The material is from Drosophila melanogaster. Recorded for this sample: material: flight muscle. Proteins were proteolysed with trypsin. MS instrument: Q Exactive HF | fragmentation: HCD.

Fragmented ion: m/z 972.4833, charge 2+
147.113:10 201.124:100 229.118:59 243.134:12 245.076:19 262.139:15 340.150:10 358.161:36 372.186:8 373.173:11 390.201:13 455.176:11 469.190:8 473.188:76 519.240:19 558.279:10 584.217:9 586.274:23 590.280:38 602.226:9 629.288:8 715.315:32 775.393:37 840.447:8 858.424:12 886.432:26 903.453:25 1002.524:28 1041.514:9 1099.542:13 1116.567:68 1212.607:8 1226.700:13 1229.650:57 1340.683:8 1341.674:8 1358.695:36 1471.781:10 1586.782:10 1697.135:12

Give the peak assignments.
* 147.113 = y1
* 262.139 = y2
* 390.201 = y3
* 519.240 = y4
* 590.280 = y5
* 775.393 = y6
* 903.453 = y7
* 1002.524 = y8
* 1116.567 = y9
* 1229.650 = y10
* 1358.695 = y11
* 1471.781 = y12
* 1586.782 = y13
* 858.424 = y14^2
* 229.118 = b2
* 358.161 = b3
* 473.188 = b4
* 586.274 = b5
* 715.315 = b6
* 1041.514 = b9
* 372.186 = y3-H2O
* 373.173 = y3-NH3
* 886.432 = y7-NH3
* 1099.542 = y9-NH3
* 1212.607 = y10-NH3
* 1340.683 = y11-H2O
* 1341.674 = y11-NH3
* 340.150 = b3-H2O
* 455.176 = b4-H2O
* 201.124 = a2
* 558.279 = a5
* 243.134 = internal-IE
* 245.076 = internal-ED

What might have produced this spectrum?
DIEDLELNVQK[Carbamidomethyl]AEQDK (prob. 90%)

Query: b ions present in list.
b2, b3, b4, b5, b6 and b9.

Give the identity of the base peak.
m/z 201.124 = a2; the first 2 residues (DI), charge 1+, minus CO.